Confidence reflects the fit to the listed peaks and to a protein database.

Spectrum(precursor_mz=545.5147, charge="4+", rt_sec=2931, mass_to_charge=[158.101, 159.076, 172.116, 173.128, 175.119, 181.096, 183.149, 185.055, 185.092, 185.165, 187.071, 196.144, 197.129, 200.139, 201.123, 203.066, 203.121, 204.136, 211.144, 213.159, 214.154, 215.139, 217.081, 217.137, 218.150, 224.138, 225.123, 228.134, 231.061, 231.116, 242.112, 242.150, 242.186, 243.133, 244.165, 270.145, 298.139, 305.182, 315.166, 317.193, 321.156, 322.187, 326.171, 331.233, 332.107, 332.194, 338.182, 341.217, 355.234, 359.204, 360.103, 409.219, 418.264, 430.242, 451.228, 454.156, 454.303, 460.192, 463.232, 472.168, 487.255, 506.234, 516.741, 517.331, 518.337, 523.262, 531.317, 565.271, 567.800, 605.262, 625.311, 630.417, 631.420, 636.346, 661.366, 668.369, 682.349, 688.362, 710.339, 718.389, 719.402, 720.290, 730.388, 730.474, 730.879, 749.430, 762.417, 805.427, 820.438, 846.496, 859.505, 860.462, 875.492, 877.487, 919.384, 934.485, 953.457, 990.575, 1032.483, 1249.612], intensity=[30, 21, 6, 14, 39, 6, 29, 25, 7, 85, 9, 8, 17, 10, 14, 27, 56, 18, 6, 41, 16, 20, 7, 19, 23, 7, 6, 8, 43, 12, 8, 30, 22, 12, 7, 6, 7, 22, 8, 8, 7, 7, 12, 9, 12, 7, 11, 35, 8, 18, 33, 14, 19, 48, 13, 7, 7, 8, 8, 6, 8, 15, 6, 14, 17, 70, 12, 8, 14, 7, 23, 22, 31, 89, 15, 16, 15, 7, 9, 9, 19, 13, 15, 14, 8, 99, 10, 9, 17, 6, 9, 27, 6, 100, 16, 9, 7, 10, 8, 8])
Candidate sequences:
* MVGTTDDPIDSLEHHAEIAK, probability 90%
Monoisotopic mass: 2178.0263 Da; Error: +1.6 ppm; Backbone bonds with an ion: 11 of 19; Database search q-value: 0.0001; Source protein: Uronate isomerase (uxaC, Q8XAI7); Protein positions: 153-172; Taxon: Escherichia coli; Precursor neutral mass: 2178.030 Da; Order not fixed by the main ion series: M1-V2, G3-D6, P8-I9, S11-L12, A16-E17, A19-K20
Peaks accounted for: y2-H2O (200.139), y2-NH3 (201.123), a2 (203.121), y2 (218.150), b2 (231.116), y6-NH3^2 (326.171), y3 (331.233), y13^3 (487.255), y5 (531.317), y10^2 (567.800), b6 (605.262), y11^2 (625.311), y6 (668.369), b7 (720.290), y13^2 (730.388), y7 (805.427), y8 (934.485), y11 (1249.612)
Further peaks fit a co-eluting peptide: VLQLINAYR (2+), giving y1 (175.119), b2 (213.159), y2 (338.182), b3 (341.217), y3 (409.219), b4 (454.303), y4 (523.262), y5 (636.346), y6 (749.430), y7 (877.487), y8 (990.575)

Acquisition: Source organism: Escherichia coli. Digestion enzyme: trypsin. The spectra come from Q Exactive, and fragmentation was by HCD.